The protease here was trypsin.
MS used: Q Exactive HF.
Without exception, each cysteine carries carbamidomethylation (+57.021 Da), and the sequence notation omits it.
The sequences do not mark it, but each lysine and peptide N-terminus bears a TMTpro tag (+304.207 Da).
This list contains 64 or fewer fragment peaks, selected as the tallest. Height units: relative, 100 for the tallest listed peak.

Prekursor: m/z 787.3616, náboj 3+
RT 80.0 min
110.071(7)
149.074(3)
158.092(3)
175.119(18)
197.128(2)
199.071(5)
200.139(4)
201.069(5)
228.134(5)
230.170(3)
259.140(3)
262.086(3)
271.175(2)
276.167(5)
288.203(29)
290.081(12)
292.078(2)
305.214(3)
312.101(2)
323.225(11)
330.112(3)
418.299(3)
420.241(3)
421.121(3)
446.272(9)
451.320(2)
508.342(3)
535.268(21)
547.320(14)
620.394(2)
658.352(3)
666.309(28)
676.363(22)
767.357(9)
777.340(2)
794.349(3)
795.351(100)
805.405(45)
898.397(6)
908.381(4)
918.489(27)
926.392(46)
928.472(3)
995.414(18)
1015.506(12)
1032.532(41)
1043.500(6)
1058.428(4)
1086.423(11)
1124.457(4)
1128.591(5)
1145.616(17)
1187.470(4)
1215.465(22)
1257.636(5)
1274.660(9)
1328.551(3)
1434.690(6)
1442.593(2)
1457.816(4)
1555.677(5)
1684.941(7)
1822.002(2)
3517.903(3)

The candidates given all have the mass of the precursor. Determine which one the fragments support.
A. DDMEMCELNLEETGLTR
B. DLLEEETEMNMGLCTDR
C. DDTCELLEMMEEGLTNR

DDMEMCELNLEETGLTR, listed as A.

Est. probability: 99%
Ion assignments:
ion	m/z
y1-NH3	158.092
y1	175.119
internal LN-CO	200.139
internal LN	228.134
y2-NH3	259.140
internal CE-CO	262.086
y2	276.167
internal CE	290.081
internal MC	292.078
intact tag	305.214
b1	420.241
internal EMC	421.121
y4	446.272
b2	535.268
y5	547.320
y6-H2O	658.352
b3	666.309
y6	676.363
a4	767.357
b4-H2O	777.340
b4	795.351
y7	805.405
a5	898.397
b5-H2O	908.381
y8	918.489
b5	926.392
y9-NH3	1015.506
y9	1032.532
a6	1058.428
b6	1086.423
y10-NH3	1128.591
y10	1145.616
a7	1187.470
b7	1215.465
y11-NH3	1257.636
y11	1274.660
b8	1328.551
y12	1434.690
b9	1442.593
b10	1555.677